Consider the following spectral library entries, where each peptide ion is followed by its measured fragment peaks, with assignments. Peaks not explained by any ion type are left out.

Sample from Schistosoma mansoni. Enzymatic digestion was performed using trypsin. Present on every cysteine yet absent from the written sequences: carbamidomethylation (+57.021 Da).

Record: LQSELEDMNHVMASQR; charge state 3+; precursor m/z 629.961
175.119 <21> y1
189.087 <9> int(SE-CO)
199.072 <4> int(SE-H2O)
217.082 <27> int(SE)
225.123 <21> b2-NH3
242.150 <29> b2
243.134 <9> int(EL)
303.178 <7> y2
312.156 <4> b3-NH3
329.182 <4> b3
330.166 <8> int(SEL)
358.161 <10> int(LED)
383.151 <3> int(MNH)
390.210 <16> y3
461.246 <28> y4
592.287 <100> y5
691.355 <74> y6
828.416 <59> y7
942.458 <52> y8
1073.498 <34> y9
1171.498 <8> y10-NH3
1188.525 <48> y10
1317.567 <43> y11
1430.647 <17> y12
1646.729 <25> y14
ID confidence: very strong

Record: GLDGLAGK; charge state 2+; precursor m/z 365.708
84.081 <12> immonium K-NH3
86.097 <100> immonium L/I
129.102 <13> y1-H2O
130.086 <3> y1-NH3
143.118 <96> a2
147.113 <8> y1
171.113 <15> b2
186.124 <4> y2-H2O
187.108 <8> y2-NH3
201.124 <4> int(LD-CO)
204.134 <19> y2
229.118 <2> int(LD)
258.145 <5> a3
275.171 <23> y3
286.139 <14> b3
343.161 <1> b4
388.255 <2> y4
445.277 <18> y5
542.292 <5> y6-H2O
560.304 <34> y6
ID confidence: very strong

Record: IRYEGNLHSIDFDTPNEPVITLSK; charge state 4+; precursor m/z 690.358
197.128 <14> int(PV)
201.123 <35> int(SI)
212.103 <15> int(PN)
215.139 <12> int(IT)
216.098 <13> int(NE-CO)
229.118 <22> int(ID)
234.145 <14> y2
244.092 <9> int(NE)
310.212 <7> int(PVI)
341.146 <12> int(PNE)
448.277 <15> y4
561.366 <11> y5
660.425 <8> y6
733.363 <18> b6
757.482 <47> y7
818.456 <25> a7
846.446 <42> b7
955.509 <21> a8
983.510 <34> b8
1052.527 <27> b9-H2O
1070.536 <43> b9
1165.617 <15> b10-H2O
1280.630 <15> b11-H2O
1298.660 <100> b11
1542.723 <11> b13-H2O
1560.745 <59> b13
1643.780 <24> b14-H2O
1661.790 <8> b14
ID confidence: very strong

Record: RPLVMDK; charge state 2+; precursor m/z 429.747
70.065 <78> immonium P
72.081 <64> immonium V
84.081 <100> immonium K-NH3
86.097 <86> immonium L/I
88.039 <13> immonium D
101.107 <6> immonium K
104.053 <21> immonium M
112.087 <9> immonium R-NH3
129.102 <100> y1-H2O
130.086 <52> y1-NH3
147.113 <61> y1
237.134 <8> b2-NH3
244.129 <6> y2-H2O
262.140 <13> y2
367.245 <11> b3
438.318 <16> a4
466.314 <20> b4
569.359 <11> a5
597.352 <8> b5
712.381 <9> b6
ID confidence: very strong